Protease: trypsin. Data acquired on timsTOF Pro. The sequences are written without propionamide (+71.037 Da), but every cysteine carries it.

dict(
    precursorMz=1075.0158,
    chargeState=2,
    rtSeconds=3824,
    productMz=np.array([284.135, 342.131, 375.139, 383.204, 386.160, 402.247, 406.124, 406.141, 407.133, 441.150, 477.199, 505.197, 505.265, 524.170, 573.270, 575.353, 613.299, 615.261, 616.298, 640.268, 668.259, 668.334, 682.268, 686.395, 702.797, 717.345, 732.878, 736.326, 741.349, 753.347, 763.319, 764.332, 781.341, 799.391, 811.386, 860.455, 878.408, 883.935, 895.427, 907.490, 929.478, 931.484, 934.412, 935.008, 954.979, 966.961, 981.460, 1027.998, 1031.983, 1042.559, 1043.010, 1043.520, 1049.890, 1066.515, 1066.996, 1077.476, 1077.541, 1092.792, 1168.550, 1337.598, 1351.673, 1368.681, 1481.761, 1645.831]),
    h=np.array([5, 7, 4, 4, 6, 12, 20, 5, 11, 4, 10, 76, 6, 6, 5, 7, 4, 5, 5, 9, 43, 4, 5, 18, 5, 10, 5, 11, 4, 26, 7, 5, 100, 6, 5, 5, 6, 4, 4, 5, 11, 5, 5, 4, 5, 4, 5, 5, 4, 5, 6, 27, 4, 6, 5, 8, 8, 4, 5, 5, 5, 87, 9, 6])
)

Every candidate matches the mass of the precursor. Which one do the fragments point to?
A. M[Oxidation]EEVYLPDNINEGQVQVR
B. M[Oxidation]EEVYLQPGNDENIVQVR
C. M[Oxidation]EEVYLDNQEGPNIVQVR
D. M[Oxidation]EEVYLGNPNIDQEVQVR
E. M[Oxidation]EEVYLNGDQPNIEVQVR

Answer: A

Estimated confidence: secure, 99%
Fragment matches:
  781.341 b6
  1368.681 y12
  505.197 b4
  668.259 b5
  753.347 a6
  406.124 b3
  686.395 y6
  402.247 y3
  929.478 y8
  717.345 b6-CH4SO
  477.199 a4
  640.268 a5
  1481.761 y13
  342.131 b3-CH4SO
  763.319 b6-H2O
  505.265 int. EVYL
  878.408 b7
  1066.515 p-NH3++
  1043.010 p-CH4SO++
  1042.559 y9
  1351.673 y12-NH3
  732.878 y13-NH3++